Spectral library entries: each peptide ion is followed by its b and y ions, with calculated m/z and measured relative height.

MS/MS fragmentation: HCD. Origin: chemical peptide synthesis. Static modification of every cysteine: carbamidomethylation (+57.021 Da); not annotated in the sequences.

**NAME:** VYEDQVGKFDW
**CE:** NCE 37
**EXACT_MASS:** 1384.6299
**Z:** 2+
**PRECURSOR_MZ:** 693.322
 m/z (Th)  Relative Annotation
  652.309       100        y5
  205.097        83        y1
  263.139        77        b2
  595.287        37        y4
  751.377        37        y6
  320.124        36        y2
  635.267        17        b5
  994.463        15        y8
  392.182        14        b3
 1123.505        13        y9
  467.193        12        y3
  507.209        10        b4
  879.436         8        y7

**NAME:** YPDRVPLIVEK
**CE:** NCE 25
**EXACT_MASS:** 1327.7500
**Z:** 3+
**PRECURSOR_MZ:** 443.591
 m/z (Th)  Relative Annotation
  583.351       100     y10++
  534.824        13      y9++
  488.308         6        y4
  375.224         5        y3
  147.113         4        y1
  349.726         4      y6++
  276.155         3        y2
  364.690         3      b6++
  477.311         3      y8++
  631.320         3        b5
  698.445         3        y6
  316.164         2      b5++
  421.232         2      b7++
  601.392         2        y5
  841.457         2        b7
  477.774         1      b8++

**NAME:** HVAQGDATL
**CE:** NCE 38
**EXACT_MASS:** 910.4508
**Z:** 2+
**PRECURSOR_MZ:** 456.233
 m/z (Th)  Relative Annotation
  237.135       100        b2
  608.279        69        b6
  132.102        61        y1
  233.150        36        y2
  308.172        28        b3
  679.316        21        b7
  436.230        20        b4
  493.252        15        b5
  476.235        12        y5
  218.619         6      b4++
  247.130         3      b5++
  304.643         2      b6++
  780.363         2        b8

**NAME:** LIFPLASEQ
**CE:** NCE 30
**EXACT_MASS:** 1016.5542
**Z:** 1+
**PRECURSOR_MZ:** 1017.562
 m/z (Th)  Relative Annotation
  644.325       100        y6
  791.393        39        y7
  227.175        30        b2
  147.076        23        y1
  471.297        18        b4
  434.188        10        y4
  655.418        10        b6
  374.244         7        b3

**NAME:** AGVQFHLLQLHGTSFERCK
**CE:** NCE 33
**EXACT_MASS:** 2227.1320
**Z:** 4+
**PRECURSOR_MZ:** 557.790
 m/z (Th)  Relative Annotation
  984.457       100        y8
  719.706        90    y18+++
  561.261        79      y9++
  794.917        74     y13++
  575.967        70    y14+++
  738.375        67     y12++
  863.446        63     y14++
  228.134        44        b3
  624.989        44    y15+++
  936.981        37     y15++
  739.356        33        y5
  617.803        31     y10++
  129.066        30        b2
  492.732        30      y8++
  826.388        30        y6
  927.435        29        y7
  700.698        27    y17+++
  681.833        26     y11++
 1121.516        24        y9
  147.113        23        y1
  374.510        20     y9+++
  667.676        20    y16+++
  463.245        14        y3
 1001.010        13     y16++
  592.287        11        y4
  276.134        10     y6+++
  866.488         9        b8
  307.143         6        y2
  356.193         6        b4
  753.404         6        b7
  530.280         4    y13+++
  994.547         4        b9
 1107.631         4       b10
 1234.600         4       y10
  413.697         3      y6++
  492.586         3    y12+++
 1475.742         3       y12

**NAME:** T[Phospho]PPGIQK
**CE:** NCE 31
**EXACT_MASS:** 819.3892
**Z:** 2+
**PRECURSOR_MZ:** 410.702
 m/z (Th)  Relative Annotation
  542.330       100        y5
  320.195        33      y6++
  639.382        32        y6
  147.113        23        y1
  445.277        16        y4
  275.171        11        y2
  271.668         4      y5++
  388.255         4        y3

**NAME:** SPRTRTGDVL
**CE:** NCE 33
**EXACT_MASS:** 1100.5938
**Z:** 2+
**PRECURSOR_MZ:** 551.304
 m/z (Th)  Relative Annotation
  436.223       100      b8++
  132.102         7        y1
  761.415         7        y7
  485.757         6      b9++
  507.788         6      y9++
  231.170         3        y2
  459.262         3      y8++
  299.675         2      b5++
  341.193         2        b3
  185.092         1        b2
  350.198         1      b6++
  378.709         1      b7++
  660.367         1        y6

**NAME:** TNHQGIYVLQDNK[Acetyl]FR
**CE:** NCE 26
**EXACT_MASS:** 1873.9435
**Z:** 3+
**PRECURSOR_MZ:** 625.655
 m/z (Th)  Relative Annotation
  849.421       100        y6
  721.363        82        y5
  913.453        69        b8
  814.384        56        b7
  962.505        45        y7
  606.336        27        y4
  651.321        25        b6
  457.230        21      b8++
  481.756        16      y7++
  322.187        15        y2
 1026.537        14        b9
  425.214        13      y6++
  407.696        11      b7++
  175.119         8        y1
  492.293         8        y3
  513.772         7      b9++
 1061.574         6        y8
  481.215         5        b4
  538.237         5        b5
  777.389         4     b13++
  353.157         3        b3
  303.672         1      y4++
  326.164         1      b6++
  361.185         1      y5++
  531.291         1      y8++
  577.801         1     b10++
  612.822         1      y9++
  830.434         1     y13++
 1154.595         1       b10

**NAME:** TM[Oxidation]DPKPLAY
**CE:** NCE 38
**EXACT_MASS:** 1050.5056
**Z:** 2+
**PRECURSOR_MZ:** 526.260
 m/z (Th)  Relative Annotation
  182.081       100        y1
  463.255        76        y4
  688.403        44        y6
  249.090        34        b2
  253.118        33        y2
  364.117        31        b3
  591.350        12        y5
  799.402         5        b7
  803.430         5        y7
  870.439         4        b8
  343.663         3      b6++
  366.202         3        y3
  400.205         2      b7++
  435.723         2      b8++
  461.170         2        b4
  589.265         2        b5
  686.318         2        b6
  344.705         1      y6++

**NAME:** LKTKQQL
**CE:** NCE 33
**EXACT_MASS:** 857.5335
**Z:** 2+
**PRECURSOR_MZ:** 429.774
 m/z (Th)  Relative Annotation
  617.362       100        y5
  745.457        51        y6
  373.232        36      y6++
  242.186        28        b2
  516.314        22        y4
  388.219        20        y3
  132.102        17        y1
  364.227        12      b6++
  727.446        11        b6
  260.160        10        y2
  343.234         8        b3
  300.197         5      b5++
  471.329         2        b4

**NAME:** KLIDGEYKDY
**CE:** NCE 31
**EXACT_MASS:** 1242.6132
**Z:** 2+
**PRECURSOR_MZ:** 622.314
 m/z (Th)  Relative Annotation
 1002.441       100        y8
  531.777        96      b9++
  425.203        69        y3
  819.425        65        b7
  889.357        65        y7
  774.330        54        y6
  297.108        50        y2
  588.266        50        y4
 1115.526        50        y9
  355.270        46        b3
  947.520        46        b8
  242.186        42        b2
  470.297        42        b4
  656.361        42        b6
  182.081        31        y1
 1062.547        15        b9